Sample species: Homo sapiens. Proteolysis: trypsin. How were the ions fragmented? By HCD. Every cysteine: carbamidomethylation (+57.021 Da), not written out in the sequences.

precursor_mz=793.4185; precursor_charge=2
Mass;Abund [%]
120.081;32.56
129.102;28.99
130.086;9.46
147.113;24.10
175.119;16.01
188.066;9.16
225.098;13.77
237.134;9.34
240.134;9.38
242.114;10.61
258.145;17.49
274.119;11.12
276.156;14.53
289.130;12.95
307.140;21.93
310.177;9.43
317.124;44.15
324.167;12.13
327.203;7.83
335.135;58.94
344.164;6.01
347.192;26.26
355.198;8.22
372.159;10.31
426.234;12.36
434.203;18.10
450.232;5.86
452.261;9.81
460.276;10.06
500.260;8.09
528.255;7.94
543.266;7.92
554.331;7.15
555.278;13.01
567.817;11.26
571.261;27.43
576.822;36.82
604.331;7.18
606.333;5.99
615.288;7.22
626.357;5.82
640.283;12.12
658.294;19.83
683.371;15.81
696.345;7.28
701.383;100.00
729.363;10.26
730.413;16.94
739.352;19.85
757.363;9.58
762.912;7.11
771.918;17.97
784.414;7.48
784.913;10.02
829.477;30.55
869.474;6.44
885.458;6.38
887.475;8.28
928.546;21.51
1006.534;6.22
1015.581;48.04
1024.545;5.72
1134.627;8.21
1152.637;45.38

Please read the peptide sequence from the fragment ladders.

The precursor at m/z 793.4185 with charge 2+ has a neutral mass of 1584.822 Da.

y series, reading in from the C-terminus, initial value water plus a proton (19.018):
y1 147.113: +128.095 = K
y2 276.156: +129.043 = E
y3 347.192: +71.036 = A
y4 460.276: +113.084 = L/I
y6 604.331: +144.055 = perhaps G + S (order unknown)
y7 701.383: +97.052 = P
y8 829.477: +128.094 = K
y9 928.546: +99.069 = V
y10 1015.581: +87.035 = S
y11 1152.637: +137.056 = H
From the last y ion up to MH+: 433.19 = a gap that this step does not resolve

The b series is read from the N-terminus and starts from a proton (1.007):
b? 188.066: +187.059 = a gap that this step does not resolve
b? 335.135: +147.069 = F
b? 434.203: +99.068 = V
b? 571.261: +137.058 = H
b? 658.294: +87.033 = S
b? 757.363: +99.069 = V
b? 885.458: +128.095 = K

Result: (187.059 Da)FVHSVKP(144.055 Da)LAEK, incomplete where a mass is shown. Mass does not tell L from I, so L stands for either.

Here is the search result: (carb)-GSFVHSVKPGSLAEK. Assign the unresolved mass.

187.059 = (carb)-GS (calculated 187.059)
144.055 = GS (calculated 144.053)
Calculated mass 1584.826 Da; observed 1584.822 Da.

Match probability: 0.99
Peak annotations: 701.383 -> y7, 335.135 -> b3, 1015.581 -> y10, 1152.637 -> y11, 317.124 -> b3-H2O, 576.822 -> y11 2+, 120.081 -> imm. F, 829.477 -> y8, 129.102 -> y1-H2O, 571.261 -> b5, 347.192 -> y3, 147.113 -> y1, 307.140 -> a3, 928.546 -> y9, 739.352 -> b7-H2O, 658.294 -> b6, 434.203 -> b4, 258.145 -> y2-H2O, 683.371 -> y7-H2O, 276.156 -> y2, 225.098 -> internal HS, 555.278 -> b11-NH3 2+, 426.234 -> internal PGSLA, 324.167 -> internal VHS, 640.283 -> b6-H2O, 567.817 -> y11-H2O 2+, 242.114 -> internal PGS, 729.363 -> a7, 460.276 -> y4, 784.913 -> p-NH3 2+, 452.261 -> internal HSVK, 757.363 -> b7, 130.086 -> y1-NH3, 237.134 -> internal VH, 188.066 -> b2, 355.198 -> internal PGSL, 1134.627 -> y11-H2O, 543.266 -> a5, 784.414 -> p-H2O 2+, 604.331 -> y6, 885.458 -> b8, 626.357 -> y12 2+